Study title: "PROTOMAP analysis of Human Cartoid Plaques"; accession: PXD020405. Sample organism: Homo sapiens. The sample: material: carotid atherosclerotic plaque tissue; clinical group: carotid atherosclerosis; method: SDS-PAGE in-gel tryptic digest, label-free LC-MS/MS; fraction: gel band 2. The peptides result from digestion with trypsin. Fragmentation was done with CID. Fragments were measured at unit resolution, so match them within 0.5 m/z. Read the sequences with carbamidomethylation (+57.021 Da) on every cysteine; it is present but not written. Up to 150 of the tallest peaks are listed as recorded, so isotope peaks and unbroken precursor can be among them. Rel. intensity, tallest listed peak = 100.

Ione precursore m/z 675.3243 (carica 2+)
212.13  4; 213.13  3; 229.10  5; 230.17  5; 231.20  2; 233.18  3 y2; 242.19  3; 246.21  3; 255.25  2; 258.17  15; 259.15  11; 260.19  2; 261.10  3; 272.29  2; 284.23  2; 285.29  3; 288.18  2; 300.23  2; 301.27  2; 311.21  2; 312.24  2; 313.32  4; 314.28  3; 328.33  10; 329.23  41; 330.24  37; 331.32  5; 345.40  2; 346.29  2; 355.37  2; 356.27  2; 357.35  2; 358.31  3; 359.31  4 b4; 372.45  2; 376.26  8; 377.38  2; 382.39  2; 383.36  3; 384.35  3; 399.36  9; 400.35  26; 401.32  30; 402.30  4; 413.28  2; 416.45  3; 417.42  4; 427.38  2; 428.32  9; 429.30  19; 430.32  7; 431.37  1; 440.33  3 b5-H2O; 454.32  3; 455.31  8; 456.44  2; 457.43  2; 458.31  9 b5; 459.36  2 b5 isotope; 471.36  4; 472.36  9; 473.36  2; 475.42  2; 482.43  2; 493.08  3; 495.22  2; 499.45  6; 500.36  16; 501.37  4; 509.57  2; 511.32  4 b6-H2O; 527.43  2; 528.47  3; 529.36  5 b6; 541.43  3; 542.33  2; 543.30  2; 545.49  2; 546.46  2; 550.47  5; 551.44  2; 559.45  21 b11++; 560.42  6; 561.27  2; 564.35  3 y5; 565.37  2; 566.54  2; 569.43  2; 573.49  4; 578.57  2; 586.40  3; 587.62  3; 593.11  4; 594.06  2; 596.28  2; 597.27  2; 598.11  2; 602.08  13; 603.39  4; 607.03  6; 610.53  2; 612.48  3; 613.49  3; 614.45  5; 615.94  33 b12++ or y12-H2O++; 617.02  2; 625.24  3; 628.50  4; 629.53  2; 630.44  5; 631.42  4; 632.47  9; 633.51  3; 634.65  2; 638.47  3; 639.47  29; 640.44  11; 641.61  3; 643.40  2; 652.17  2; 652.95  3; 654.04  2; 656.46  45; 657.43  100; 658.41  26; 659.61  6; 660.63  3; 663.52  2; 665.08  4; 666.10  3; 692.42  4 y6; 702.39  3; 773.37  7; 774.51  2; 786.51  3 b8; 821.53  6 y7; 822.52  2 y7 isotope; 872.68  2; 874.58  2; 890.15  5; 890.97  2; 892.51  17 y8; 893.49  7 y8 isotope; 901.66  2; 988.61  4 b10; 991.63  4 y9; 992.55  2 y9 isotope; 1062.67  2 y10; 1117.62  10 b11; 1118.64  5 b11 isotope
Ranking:
1. TGEAVAEKDSEIT 0.99
Mods: none | Molecular formula: C55H92N14O25 | Monoisotopic mass: 1348.6358 Da | Cleavages seen: 8 of 12 | Protein: Complement C5 (C5, P01031) | Protein's organism: Homo sapiens | Neutral mass: 1348.634 Da | Cleavage: one end was not made by the enzyme